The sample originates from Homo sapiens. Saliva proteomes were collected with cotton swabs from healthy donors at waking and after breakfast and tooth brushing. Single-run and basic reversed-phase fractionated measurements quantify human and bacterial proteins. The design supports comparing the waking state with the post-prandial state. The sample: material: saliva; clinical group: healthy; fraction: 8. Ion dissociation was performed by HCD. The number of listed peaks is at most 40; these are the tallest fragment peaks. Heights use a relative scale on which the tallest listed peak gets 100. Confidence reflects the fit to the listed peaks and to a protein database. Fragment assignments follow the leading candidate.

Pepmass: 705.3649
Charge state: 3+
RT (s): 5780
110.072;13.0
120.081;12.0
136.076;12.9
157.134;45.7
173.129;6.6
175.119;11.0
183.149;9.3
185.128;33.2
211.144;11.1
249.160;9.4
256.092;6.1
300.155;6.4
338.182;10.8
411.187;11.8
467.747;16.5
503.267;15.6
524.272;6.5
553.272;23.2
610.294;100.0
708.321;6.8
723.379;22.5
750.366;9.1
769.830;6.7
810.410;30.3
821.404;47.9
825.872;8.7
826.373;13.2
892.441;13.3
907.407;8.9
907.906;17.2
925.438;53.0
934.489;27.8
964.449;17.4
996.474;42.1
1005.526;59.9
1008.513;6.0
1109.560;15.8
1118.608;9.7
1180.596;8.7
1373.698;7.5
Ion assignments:
610.294  y5
1005.526  b10
925.438  y8
821.404  b8
157.134  AL-CO internal
996.474  y9
185.128  AL internal
810.410  y7
934.489  b9
553.272  y4
723.379  y6
1109.560  y10
136.076  Y immonium
411.187  PPTD internal
211.144  b2
175.119  y1
338.182  y2
1118.608  b11
183.149  a2
750.366  b7
1180.596  y11
1373.698  b14-H2O
524.272  b5
300.155  LAD internal
Putative peptide: IPPTDPEALALADSLGSQYR
Probability correct: 99%
Modified residues: none
Chemical formula: C93H148N24O32
Bond coverage: 14 of 19
Protein match: Periplakin (PPL, O60437)
Protein positions: 452-471